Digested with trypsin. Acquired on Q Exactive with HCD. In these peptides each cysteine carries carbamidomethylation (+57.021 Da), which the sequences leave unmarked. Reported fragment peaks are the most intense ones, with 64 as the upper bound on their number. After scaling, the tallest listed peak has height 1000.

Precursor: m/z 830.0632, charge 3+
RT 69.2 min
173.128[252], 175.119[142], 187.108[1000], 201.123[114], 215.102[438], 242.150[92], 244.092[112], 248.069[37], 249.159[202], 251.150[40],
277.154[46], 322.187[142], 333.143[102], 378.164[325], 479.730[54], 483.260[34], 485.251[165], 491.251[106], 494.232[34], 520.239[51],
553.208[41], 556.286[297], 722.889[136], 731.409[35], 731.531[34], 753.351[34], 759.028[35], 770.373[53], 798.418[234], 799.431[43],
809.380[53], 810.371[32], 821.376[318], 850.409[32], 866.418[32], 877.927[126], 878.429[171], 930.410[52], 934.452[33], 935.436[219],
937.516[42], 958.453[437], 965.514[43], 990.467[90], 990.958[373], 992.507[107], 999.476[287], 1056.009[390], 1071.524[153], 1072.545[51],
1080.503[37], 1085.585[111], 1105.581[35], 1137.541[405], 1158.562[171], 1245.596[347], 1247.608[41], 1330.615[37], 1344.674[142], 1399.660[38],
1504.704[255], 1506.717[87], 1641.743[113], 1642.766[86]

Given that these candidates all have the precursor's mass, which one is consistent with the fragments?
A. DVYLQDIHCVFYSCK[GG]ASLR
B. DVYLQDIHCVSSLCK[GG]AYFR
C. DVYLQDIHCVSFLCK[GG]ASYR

B

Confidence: 99%
Fragment matches:
internal SL-CO	173.128
y1	175.119
a2	187.108
internal SL	201.123
b2	215.102
internal LQ	242.150
internal QD	244.092
internal YL-CO	249.159
internal IH	251.150
internal YL	277.154
y2	322.187
b3	378.164
y6++	479.730
y3	485.251
b4	491.251
internal QDIH	494.232
internal YLQD	520.239
y4	556.286
y5	798.418
y12++	821.376
y13++	877.927
y13++ isotope	878.429
y14++	935.436
y6	958.453
y15-H2O++	990.467
y15-NH3++	990.958
y15++	999.476
y16++	1056.009
y7	1071.524
y17++	1137.541
y8	1158.562
y9	1245.596
b11	1330.615
y10	1344.674
y11	1504.704
y12	1641.743